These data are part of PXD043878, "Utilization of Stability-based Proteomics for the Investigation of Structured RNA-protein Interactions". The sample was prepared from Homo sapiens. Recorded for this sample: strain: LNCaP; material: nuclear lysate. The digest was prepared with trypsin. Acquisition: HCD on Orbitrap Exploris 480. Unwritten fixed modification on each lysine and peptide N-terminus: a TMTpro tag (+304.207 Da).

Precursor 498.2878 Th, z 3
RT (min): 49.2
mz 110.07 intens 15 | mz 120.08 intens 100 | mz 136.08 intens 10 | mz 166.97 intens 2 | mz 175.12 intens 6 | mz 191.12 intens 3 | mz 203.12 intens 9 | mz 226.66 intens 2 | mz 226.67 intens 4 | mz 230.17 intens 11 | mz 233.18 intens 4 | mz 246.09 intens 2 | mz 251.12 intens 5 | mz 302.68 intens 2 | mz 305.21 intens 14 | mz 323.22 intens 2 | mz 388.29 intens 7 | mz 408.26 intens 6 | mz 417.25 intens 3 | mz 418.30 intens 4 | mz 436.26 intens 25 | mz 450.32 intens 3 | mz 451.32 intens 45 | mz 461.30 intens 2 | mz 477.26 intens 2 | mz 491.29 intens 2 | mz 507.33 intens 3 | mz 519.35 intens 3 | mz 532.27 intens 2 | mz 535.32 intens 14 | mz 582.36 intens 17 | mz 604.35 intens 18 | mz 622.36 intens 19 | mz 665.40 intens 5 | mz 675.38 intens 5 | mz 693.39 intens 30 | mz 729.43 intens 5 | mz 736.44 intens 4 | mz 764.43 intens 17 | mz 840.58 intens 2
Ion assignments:
mz,ion
451.32,y1
582.36,y2
729.43,y3
436.26,b1
535.32,b2
622.36,b3
693.39,b4
764.43,b5
604.35,b3-H2O
675.38,b4-H2O
408.26,a1
507.33,a2
665.40,a4
736.44,a5
120.08,F immonium
305.21,tag ion
Peptide: MVSAAFMK
Assignment confidence: 99%
Formula: C55[13C]14H115N11[15N]4O16S2 | Monoisotopic mass: 1491.8439 Da | Precursor mass error: -1.5 ppm | Protein match: DNA replication licensing factor MCM3 (MCM3, P25205) | Residues: 562-569 | Order not fixed by the main ion series: none